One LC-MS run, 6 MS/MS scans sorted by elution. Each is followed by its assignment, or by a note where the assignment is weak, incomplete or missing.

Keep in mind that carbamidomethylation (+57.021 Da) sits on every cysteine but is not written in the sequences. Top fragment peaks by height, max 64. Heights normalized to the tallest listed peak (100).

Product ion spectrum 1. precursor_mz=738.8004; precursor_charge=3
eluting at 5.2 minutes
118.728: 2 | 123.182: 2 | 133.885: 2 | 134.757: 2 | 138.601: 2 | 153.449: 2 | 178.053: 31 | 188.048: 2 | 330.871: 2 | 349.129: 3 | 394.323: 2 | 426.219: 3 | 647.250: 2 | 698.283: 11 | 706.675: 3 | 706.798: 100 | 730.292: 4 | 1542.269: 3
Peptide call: unidentified

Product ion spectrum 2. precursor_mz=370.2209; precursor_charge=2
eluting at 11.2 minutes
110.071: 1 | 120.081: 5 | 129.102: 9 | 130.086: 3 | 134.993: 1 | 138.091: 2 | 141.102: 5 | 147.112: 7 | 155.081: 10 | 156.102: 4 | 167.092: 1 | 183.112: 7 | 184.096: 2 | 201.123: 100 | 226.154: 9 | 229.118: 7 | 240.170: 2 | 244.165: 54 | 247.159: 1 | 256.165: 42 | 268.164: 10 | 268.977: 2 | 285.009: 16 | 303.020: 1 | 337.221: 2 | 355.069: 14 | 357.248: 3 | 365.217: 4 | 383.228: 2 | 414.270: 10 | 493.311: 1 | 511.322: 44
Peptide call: DLPGLPK
Match confidence: high, 85%
Calculated mass: 738.4276 Da | Precursor mass error: -0.5 ppm | Bond coverage: 5 of 6 | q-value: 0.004 | Order not fixed by the main ion series: D1-L2
Ions assigned:
129.102 → y1-H2O
130.086 → y1-NH3
147.112 → y1
155.081 → int PG
201.123 → a2
226.154 → y2-H2O
229.118 → b2
244.165 → y2
256.165 → y5++
268.164 → int LPG
357.248 → y3
365.217 → int PGLP
414.270 → y4
511.322 → y5

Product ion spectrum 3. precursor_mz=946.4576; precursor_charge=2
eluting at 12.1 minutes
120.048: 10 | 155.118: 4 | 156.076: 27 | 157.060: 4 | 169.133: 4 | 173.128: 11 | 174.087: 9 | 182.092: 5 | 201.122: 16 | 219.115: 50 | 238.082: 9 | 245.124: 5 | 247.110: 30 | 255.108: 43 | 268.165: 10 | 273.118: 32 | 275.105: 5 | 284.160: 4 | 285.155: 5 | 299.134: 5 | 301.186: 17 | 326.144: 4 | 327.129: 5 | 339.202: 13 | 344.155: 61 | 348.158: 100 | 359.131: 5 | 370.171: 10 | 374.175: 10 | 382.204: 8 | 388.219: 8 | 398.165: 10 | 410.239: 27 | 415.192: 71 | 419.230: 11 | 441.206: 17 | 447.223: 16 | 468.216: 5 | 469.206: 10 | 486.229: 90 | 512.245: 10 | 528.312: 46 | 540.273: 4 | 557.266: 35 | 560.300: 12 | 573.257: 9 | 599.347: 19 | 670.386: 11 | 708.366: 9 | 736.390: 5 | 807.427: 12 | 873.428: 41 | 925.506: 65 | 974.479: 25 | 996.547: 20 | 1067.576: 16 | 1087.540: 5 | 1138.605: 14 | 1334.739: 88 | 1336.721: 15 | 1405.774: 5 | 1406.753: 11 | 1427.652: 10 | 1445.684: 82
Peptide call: unknown

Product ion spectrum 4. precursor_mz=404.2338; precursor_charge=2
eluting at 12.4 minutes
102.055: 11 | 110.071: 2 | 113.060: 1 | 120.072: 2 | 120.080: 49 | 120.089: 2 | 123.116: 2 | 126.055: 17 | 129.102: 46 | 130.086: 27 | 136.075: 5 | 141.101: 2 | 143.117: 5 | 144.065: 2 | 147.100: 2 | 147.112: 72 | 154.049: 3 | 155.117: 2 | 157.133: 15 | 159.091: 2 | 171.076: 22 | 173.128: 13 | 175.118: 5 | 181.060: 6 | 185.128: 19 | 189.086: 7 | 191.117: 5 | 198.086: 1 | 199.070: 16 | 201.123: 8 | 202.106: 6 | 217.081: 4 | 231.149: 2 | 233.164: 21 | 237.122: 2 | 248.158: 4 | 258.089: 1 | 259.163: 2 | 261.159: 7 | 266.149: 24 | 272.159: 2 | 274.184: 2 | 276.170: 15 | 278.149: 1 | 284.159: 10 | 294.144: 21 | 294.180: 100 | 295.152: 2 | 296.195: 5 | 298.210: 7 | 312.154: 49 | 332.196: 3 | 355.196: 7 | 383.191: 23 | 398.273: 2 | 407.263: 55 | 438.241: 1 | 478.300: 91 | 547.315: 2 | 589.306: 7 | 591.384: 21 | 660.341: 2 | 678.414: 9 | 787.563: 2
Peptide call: ESLALFK
Match confidence: high, 95%
Calculated mass: 806.4538 Da | Precursor mass error: -0.9 ppm | Bond coverage: 6 of 6 | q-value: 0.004 | Order not fixed by the main ion series: none
Ions assigned:
102.055 → a1
120.080 → imm F
129.102 → y1-H2O
130.086 → y1-NH3
147.112 → y1
157.133 → int LA-CO
173.128 → int SL-CO
185.128 → int LA
189.086 → a2
199.070 → b2-H2O
201.123 → int SL
217.081 → b2
233.164 → int LF-CO
261.159 → int LF
272.159 → int SLA
276.170 → y2-H2O
294.180 → y2
296.195 → y5++
298.210 → int LAL
312.154 → b3-H2O
332.196 → int ALF
383.191 → b4-H2O
407.263 → y3
478.300 → y4
591.384 → y5
678.414 → y6

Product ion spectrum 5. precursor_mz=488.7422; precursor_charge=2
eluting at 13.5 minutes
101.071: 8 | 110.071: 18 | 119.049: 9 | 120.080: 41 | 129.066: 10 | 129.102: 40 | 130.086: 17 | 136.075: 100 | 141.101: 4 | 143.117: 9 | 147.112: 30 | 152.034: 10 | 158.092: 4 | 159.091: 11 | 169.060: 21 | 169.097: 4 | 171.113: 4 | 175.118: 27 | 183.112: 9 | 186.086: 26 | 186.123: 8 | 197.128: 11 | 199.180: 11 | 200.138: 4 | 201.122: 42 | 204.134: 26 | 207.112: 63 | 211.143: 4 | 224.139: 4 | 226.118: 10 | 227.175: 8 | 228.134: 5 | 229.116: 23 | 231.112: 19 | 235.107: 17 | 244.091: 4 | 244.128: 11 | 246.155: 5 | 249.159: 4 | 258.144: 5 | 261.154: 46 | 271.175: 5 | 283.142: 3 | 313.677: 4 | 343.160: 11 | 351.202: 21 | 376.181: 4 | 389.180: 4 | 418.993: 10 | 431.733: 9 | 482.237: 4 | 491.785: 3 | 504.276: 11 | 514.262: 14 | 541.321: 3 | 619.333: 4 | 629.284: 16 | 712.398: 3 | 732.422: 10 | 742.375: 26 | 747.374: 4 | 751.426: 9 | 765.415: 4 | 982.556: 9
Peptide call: AYIDYFGK
Match confidence: high, 95%
Calculated mass: 975.4702 Da | Precursor mass error: -0.3 ppm | Bond coverage: 6 of 7 | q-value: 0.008 | Order not fixed by the main ion series: A1-Y2
Ions assigned:
120.080 → imm F
129.102 → y1-H2O
130.086 → y1-NH3
136.075 → imm Y
147.112 → y1
186.123 → y2-H2O
201.122 → int ID-CO
204.134 → y2
207.112 → a2
229.116 → int ID
235.107 → b2
351.202 → y3
514.262 → y4
629.284 → y5
742.375 → y6

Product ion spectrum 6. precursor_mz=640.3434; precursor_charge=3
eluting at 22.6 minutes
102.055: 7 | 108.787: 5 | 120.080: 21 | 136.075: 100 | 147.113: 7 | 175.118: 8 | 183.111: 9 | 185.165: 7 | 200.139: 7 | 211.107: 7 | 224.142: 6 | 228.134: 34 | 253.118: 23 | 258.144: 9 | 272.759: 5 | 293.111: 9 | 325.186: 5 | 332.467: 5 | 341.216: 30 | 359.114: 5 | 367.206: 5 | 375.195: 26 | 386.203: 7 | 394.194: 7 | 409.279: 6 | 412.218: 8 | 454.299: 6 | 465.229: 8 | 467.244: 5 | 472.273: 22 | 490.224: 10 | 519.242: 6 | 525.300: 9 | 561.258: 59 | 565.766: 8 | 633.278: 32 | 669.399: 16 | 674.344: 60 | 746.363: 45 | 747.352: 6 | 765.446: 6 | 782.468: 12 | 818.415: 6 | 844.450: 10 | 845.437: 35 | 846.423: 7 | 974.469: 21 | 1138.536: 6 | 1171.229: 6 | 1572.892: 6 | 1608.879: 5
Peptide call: INLITNIYEVINDEQK
Match confidence: very high, 99%
Calculated mass: 1918.0048 Da | Precursor mass error: +1.9 ppm | Bond coverage: 11 of 15 | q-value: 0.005 | Order not fixed by the main ion series: I1-N2, T5-N6, D13-Q15
Ions assigned:
102.055 → imm E
136.075 → imm Y
147.113 → y1
200.139 → a2
211.107 → b2-NH3
228.134 → b2
258.144 → y2-NH3
293.111 → int YE
341.216 → b3
386.203 → y3-H2O
454.299 → b4
519.242 → y4
633.278 → y5
669.399 → b6
746.363 → y6
765.446 → b7-NH3
782.468 → b7
845.437 → y7
974.469 → y8

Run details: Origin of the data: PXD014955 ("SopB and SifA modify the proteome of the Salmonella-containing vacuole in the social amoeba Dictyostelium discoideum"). Species in the dataset: Dictyostelium discoideum and Salmonella enterica subsp. enterica serovar Typhimurium str. 14028S. The study asks how the Salmonella Typhimurium effectors SopB and SifA remodel the Salmonella-containing vacuole in the amoeba Dictyostelium discoideum. Fractions enriched in the vacuoles were isolated from amoebae infected with wild-type, sopB or sifA bacteria and analysed by gel-fractionated shotgun proteomics. Recorded for this sample: fraction: gel slice 7. Digested with trypsin. MS/MS on Q Exactive, fragmentation by HCD.